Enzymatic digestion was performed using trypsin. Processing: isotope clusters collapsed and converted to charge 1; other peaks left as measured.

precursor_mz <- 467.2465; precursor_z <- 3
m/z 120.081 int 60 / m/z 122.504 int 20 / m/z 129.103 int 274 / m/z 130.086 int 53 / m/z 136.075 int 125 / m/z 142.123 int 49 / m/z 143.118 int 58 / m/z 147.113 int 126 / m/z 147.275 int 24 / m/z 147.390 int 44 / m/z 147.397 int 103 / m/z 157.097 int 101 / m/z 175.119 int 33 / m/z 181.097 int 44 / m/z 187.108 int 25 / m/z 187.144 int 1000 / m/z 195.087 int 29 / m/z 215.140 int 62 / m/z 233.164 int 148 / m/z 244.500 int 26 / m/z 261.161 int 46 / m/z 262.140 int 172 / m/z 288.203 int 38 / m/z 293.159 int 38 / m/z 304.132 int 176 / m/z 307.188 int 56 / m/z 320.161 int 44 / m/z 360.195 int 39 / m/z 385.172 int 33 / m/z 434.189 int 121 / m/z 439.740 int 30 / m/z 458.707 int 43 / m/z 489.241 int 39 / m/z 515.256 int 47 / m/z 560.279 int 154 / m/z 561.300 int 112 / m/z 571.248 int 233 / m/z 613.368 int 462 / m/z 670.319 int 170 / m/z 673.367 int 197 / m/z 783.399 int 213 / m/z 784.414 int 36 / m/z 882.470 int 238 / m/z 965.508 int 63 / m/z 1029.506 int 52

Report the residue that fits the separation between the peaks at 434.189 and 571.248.
The gap is 137.059, which matches histidine (H), residue mass 137.059.

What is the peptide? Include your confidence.
#1 TIGVM[Oxidation]VLVHGDDK (99%)

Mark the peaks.
187.144 [a2] | 129.103 [y1-H2O] | 882.470 [y8] | 571.248 [y5] | 783.399 [y7] | 304.132 [int GVM[Oxidation]] | 262.140 [y2] | 670.319 [y6] | 147.113 [y1] | 434.189 [y4] | 157.097 [int GV] | 965.508 [y9-CH4SO] | 215.140 [b2] | 130.086 [y1-NH3] | 1029.506 [y9] | 515.256 [y9++] | 360.195 [int M[Oxidation]VL] | 195.087 [int HG]

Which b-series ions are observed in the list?
b2.

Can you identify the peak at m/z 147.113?
The identity of the m/z 147.113 peak is y1: the last residue (K), charge 1+.

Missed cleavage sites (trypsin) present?
Missed sites: 0.

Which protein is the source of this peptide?
Bifunctional glutamate/proline--tRNA ligase (LOC118275379, A0A9R0DQN4, Spodoptera frugiperda), residues 1460 to 1472 (shared; other genes: 4).